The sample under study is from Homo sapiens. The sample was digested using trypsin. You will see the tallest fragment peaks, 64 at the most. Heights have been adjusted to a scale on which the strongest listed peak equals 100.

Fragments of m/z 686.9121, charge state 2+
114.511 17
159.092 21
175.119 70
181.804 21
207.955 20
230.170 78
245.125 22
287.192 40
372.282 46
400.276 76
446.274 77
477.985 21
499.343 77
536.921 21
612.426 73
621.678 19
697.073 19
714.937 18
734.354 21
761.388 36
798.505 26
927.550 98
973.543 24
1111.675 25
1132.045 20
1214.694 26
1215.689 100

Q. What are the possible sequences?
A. [TMT6plex]-GLVLWELASR
Confidence: very high, 99%
Not ruled out: none found

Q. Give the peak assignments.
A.
m/z 175.119: y1 +R
m/z 446.274: y4 +LAS
m/z 761.388: y6 +WE
m/z 973.543: y8 +VL
m/z 287.192: b1 +[TMT6plex]-G
m/z 400.276: b2 +L
m/z 499.343: b3 +V
m/z 612.426: b4 +L
m/z 798.505: b5 +W
m/z 927.550: b6 +E
m/z 1111.675: b8 +LA
m/z 245.125: y2-NH3
m/z 372.282: a2
m/z 159.092: imm W
m/z 230.170: cleaved tag

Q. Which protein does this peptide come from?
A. Activin receptor type-2A (ACVR2A, P27037), residues 391 to 400.